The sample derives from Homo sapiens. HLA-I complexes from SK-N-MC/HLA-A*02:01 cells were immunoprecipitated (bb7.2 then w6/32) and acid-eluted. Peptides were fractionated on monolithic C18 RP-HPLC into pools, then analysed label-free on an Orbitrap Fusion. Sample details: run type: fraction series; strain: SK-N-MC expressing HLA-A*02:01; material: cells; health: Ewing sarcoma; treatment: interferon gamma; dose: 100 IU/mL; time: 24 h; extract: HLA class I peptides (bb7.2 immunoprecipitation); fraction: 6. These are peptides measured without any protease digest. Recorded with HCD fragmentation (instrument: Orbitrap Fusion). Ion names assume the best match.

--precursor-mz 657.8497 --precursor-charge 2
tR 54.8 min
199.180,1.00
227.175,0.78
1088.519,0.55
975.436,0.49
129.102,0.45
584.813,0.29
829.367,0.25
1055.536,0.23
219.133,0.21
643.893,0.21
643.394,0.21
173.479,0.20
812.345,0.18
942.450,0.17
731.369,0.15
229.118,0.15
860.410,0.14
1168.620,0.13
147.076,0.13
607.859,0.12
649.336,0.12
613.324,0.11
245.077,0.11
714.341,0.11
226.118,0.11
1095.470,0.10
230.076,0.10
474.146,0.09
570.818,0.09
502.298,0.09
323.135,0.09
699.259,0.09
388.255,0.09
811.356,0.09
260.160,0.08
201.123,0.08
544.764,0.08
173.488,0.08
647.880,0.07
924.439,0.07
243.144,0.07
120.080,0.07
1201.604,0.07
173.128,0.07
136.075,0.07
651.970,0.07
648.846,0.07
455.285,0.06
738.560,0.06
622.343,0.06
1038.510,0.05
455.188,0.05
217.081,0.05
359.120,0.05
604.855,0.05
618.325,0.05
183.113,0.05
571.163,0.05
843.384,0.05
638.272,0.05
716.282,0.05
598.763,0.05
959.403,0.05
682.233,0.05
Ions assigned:
- y2, 147.076
- y3, 260.160
- y4, 388.255
- y5, 502.298
- y7, 731.369
- y8, 860.410
- y9, 975.436
- y10, 1088.519
- y10(2+), 544.764
- y11, 1201.604
- b2, 227.175
- b4, 455.285
- b9, 1055.536
- b10, 1168.620
- b10(2+), 584.813
- b11(2+), 613.324
- y7-NH3, 714.341
- y8-NH3, 843.384
- b9-NH3, 1038.510
- a2, 199.180
- p-H2O(2+), 648.846
- p-NH3(2+), 649.336
- int ID-CO, 201.123
- int DE-CO, 217.081
- int ID, 229.118
- int ND, 230.076
- int NK, 243.144
- int DE, 245.077
- int DEN, 359.120
- int DEND, 474.146
Leading candidate: ILIDENDNKIGA (secure, 99%)
Modifications: none | Elemental formula: C56H95N15O21 | Precursor error: +1.6 ppm | Share of listed intensity explained: 60% | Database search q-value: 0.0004 | Protein's organism: Homo sapiens | Observed mass: 1313.685 Da | Residues the ladder does not order: N6-D7